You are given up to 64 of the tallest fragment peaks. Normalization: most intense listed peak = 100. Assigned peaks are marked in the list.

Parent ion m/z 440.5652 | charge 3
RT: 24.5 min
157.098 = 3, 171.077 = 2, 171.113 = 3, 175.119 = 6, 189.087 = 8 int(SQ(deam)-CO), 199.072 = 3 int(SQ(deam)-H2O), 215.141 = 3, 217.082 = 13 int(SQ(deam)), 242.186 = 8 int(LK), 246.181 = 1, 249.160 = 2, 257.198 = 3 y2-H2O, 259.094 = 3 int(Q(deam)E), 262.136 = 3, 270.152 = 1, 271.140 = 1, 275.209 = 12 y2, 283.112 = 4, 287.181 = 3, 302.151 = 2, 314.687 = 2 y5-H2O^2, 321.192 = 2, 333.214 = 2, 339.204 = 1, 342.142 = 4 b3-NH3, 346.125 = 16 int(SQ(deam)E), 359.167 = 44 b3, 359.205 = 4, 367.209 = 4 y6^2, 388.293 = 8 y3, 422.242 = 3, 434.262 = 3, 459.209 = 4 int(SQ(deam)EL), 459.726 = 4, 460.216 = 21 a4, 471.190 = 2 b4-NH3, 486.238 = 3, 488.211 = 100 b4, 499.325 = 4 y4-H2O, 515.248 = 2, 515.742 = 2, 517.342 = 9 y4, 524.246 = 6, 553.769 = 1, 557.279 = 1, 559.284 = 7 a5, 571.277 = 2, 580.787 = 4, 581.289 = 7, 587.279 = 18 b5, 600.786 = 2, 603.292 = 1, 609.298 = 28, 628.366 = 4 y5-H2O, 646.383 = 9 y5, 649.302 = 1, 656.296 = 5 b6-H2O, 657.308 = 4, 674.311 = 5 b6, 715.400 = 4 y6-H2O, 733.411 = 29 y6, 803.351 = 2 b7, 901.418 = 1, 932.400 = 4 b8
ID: RSDEVSQ(deam)ELKK (very strong, 99%)
Modifications: deamidation on Q7; Monoisotopic mass: 1318.6729 Da; Precursor mass error: +0.7 ppm; Matched intensity: 75%; Backbone bonds with an ion: 7 of 10; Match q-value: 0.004; Precursor neutral mass: 1318.674 Da; Order taken from the database: R1-D3

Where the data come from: Digestion: trypsin. Data were collected with HCD fragmentation on Q Exactive.